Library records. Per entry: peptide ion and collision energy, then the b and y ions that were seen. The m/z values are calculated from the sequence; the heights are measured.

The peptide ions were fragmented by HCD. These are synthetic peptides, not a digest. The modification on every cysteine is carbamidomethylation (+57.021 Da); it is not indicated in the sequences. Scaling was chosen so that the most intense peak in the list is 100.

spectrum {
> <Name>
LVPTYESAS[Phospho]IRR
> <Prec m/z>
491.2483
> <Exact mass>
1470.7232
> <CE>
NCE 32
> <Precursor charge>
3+
m/z|norm. int.|Ion
175.119|73.0|y1
213.160|100.0|b2
222.656|31.0|y3^2+
531.242|15.0|y8^2+
630.293|18.0|y10^2+
769.372|12.0|y6
898.414|6.0|y7
1061.478|8.0|y8
}

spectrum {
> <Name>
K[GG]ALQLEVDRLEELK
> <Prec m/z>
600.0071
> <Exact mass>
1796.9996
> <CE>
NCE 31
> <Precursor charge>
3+
m/z|norm. int.|Ion
147.113|27.0|y1
260.197|30.0|y2
314.182|15.0|b2
389.239|5.0|y3
394.237|6.0|y6^2+
427.266|12.0|b3
501.285|7.0|y8^2+
518.282|3.0|y4
555.325|7.0|b4
565.806|7.0|y9^2+
584.328|3.0|b9^2+
622.348|16.0|y10^2+
631.366|2.0|y5
668.409|3.0|b5
686.378|22.0|y11^2+
705.391|7.0|b11^2+
742.920|100.0|y12^2+
769.912|27.0|b12^2+
778.438|45.0|y13^2+
787.467|3.0|y6
826.454|6.0|b13^2+
902.494|3.0|y7
1001.563|5.0|y8
1130.605|6.0|y9
1243.689|8.0|y10
}

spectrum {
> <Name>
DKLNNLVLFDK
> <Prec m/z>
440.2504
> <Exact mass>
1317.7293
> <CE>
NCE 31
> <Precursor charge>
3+
m/z|norm. int.|Ion
147.113|18.0|y1
244.129|7.0|b2
261.650|4.0|y4^2+
262.140|51.0|y2
293.153|2.0|b5^2+
349.695|2.0|b6^2+
409.208|51.0|y3
471.256|12.0|b4
522.292|100.0|y4
585.299|26.0|b5
621.361|30.0|y5
698.383|41.0|b6
734.445|6.0|y6
797.452|3.0|b7
848.488|2.0|y7
}

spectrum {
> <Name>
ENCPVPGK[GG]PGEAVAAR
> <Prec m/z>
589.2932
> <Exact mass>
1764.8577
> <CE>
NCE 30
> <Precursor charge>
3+
m/z|norm. int.|Ion
175.119|3.0|y1
244.093|7.0|b2
317.193|5.0|y3
385.711|26.0|y8^2+
404.123|13.0|b3
416.262|5.0|y4
487.299|9.0|y5
506.780|6.0|y9^2+
583.817|100.0|y11^2+
600.245|5.0|b5
616.341|5.0|y6
633.352|3.0|y12^2+
673.363|14.0|y7
681.878|9.0|y13^2+
761.893|3.0|y14^2+
770.416|73.0|y8
996.457|2.0|b8
1069.575|2.0|y10
1166.628|8.0|y11
}

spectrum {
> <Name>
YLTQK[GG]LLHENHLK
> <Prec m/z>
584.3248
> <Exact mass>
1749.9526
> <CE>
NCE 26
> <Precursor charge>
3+
m/z|norm. int.|Ion
147.113|5.0|y1
260.197|2.0|y2
277.155|17.0|b2
378.202|3.0|b3
389.204|2.0|y6^2+
445.746|4.0|y7^2+
623.357|7.0|y9^2+
687.386|11.0|y10^2+
737.910|100.0|y11^2+
746.389|4.0|b11^2+
777.400|7.0|y6
794.452|17.0|y12^2+
802.931|2.0|b12^2+
890.484|15.0|y7
}

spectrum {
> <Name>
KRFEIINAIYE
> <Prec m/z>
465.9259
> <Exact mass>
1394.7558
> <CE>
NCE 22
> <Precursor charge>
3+
m/z|norm. int.|Ion
148.060|66.0|y1
311.124|87.0|y2
451.266|8.0|b7^2+
486.785|100.0|b8^2+
543.327|91.0|b9^2+
561.314|2.0|b4
624.859|28.0|b10^2+
674.398|6.0|b5
787.482|7.0|b6
901.525|2.0|b7
972.562|26.0|b8
1085.647|8.0|b9
}

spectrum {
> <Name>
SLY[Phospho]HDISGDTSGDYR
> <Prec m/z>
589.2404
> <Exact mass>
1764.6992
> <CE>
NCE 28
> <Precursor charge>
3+
m/z|norm. int.|Ion
175.119|10.0|y1
201.123|29.0|b2
338.182|100.0|y2
510.231|74.0|y4
534.705|40.0|b9^2+
581.212|18.0|b4
585.229|11.0|b10^2+
597.263|91.0|y5
696.239|68.0|b5
698.310|66.0|y6
783.299|18.0|y13^2+
809.323|47.0|b6
813.337|16.0|y7
870.359|36.0|y8
957.391|34.0|y9
1068.403|17.0|b9
}

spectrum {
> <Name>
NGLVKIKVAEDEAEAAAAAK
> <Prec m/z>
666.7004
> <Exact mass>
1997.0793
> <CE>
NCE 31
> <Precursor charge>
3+
m/z|norm. int.|Ion
147.113|29.0|y1
218.150|23.0|y2
285.156|7.0|b3
289.187|23.0|y3
360.224|24.0|y4
377.253|12.0|b7^2+
431.261|36.0|y5
502.298|54.0|y6
584.340|9.0|b11^2+
631.341|74.0|y7
648.862|19.0|b12^2+
684.380|15.0|b13^2+
702.378|100.0|y8
753.498|47.0|b7
784.420|9.0|b15^2+
831.421|43.0|y9
852.567|27.0|b8
855.457|10.0|b17^2+
923.604|12.0|b9
946.448|69.0|y10
1075.490|37.0|y11
1146.527|25.0|y12
}

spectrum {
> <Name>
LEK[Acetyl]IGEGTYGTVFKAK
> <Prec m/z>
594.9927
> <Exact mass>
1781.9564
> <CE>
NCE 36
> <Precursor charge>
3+
m/z|norm. int.|Ion
147.113|20.0|y1
218.150|29.0|y2
243.134|23.0|b2
346.245|24.0|y3
375.729|5.0|y7^2+
413.239|100.0|b3
457.261|5.0|y8^2+
493.313|66.0|y4
526.324|17.0|b4
536.295|5.0|y10^2+
592.382|23.0|y5
629.327|6.0|y12^2+
693.429|23.0|y6
750.451|79.0|y7
870.457|5.0|b8
913.514|32.0|y8
1071.583|14.0|y10
1257.647|29.0|y12
}

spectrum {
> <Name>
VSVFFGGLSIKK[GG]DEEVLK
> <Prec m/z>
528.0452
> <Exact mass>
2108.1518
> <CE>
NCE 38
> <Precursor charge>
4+
m/z|norm. int.|Ion
147.113|78.0|y1
187.108|81.0|b2
260.197|94.0|y2
286.176|26.0|b3
359.265|32.0|y3
433.245|20.0|b4
488.308|20.0|y4
551.809|53.0|y8^2+
608.351|23.0|y9^2+
617.350|26.0|y5
651.867|82.0|y10^2+
708.409|29.0|y11^2+
732.377|28.0|y6
736.920|52.0|y12^2+
765.430|100.0|y13^2+
838.965|48.0|y14^2+
912.499|17.0|y15^2+
974.515|59.0|y7
1102.610|57.0|y8
1215.694|15.0|y9
}

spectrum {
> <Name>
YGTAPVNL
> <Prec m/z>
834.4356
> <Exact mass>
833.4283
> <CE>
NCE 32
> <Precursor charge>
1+
m/z|norm. int.|Ion
221.092|4.0|b2
246.145|46.0|y2
322.140|18.0|b3
345.213|7.0|y3
393.177|8.0|b4
442.266|100.0|y4
490.230|4.0|b5
513.303|13.0|y5
589.298|5.0|b6
}

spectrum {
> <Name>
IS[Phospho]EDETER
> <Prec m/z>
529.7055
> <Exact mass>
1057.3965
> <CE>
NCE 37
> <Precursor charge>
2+
m/z|norm. int.|Ion
175.119|91.0|y1
281.090|7.0|b2
304.162|16.0|y2
405.209|46.0|y3
534.252|100.0|y4
649.279|96.0|y5
778.321|48.0|y6
}

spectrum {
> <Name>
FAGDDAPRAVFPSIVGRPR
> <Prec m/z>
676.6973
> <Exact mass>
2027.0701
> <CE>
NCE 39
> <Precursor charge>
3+
m/z|norm. int.|Ion
175.119|49.0|y1
219.113|100.0|b2
243.151|6.0|y4^2+
272.172|82.0|y2
276.134|14.0|b3
292.685|24.0|y5^2+
349.227|12.0|y6^2+
391.161|9.0|b4
392.743|10.0|y7^2+
415.693|3.0|b8^2+
428.273|25.0|y3
441.269|89.0|y8^2+
451.212|12.0|b9^2+
485.294|53.0|y4
500.746|6.0|b10^2+
506.188|6.0|b5
514.804|28.0|y9^2+
564.338|7.0|y10^2+
577.225|3.0|b6
584.363|68.0|y5
599.856|18.0|y11^2+
697.447|22.0|y6
726.433|23.0|y13^2+
761.952|54.0|y14^2+
784.479|36.0|y7
819.465|28.0|y15^2+
830.379|7.0|b8
876.979|5.0|y16^2+
878.960|3.0|b17^2+
881.532|51.0|y8
901.416|22.0|b9
905.490|36.0|y17^2+
927.487|3.0|b18^2+
941.008|33.0|y18^2+
1000.485|35.0|b10
1028.600|12.0|y9
1127.668|4.0|y10
1147.553|24.0|b11
1198.705|6.0|y11
1331.638|9.0|b13
}

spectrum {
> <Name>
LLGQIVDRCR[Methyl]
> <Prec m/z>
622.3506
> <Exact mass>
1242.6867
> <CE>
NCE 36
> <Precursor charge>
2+
m/z|norm. int.|Ion
189.135|100.0|y1
227.175|66.0|b2
284.197|15.0|b3
349.165|15.0|y2
360.185|4.0|y5^2+
412.255|37.0|b4
416.727|6.0|y6^2+
480.756|6.0|y7^2+
505.266|61.0|y3
509.267|53.0|y8^2+
525.340|5.0|b5
565.809|52.0|y9^2+
620.293|4.0|y4
719.362|10.0|y5
739.435|6.0|b7
895.536|11.0|b8
1017.526|5.0|y8
}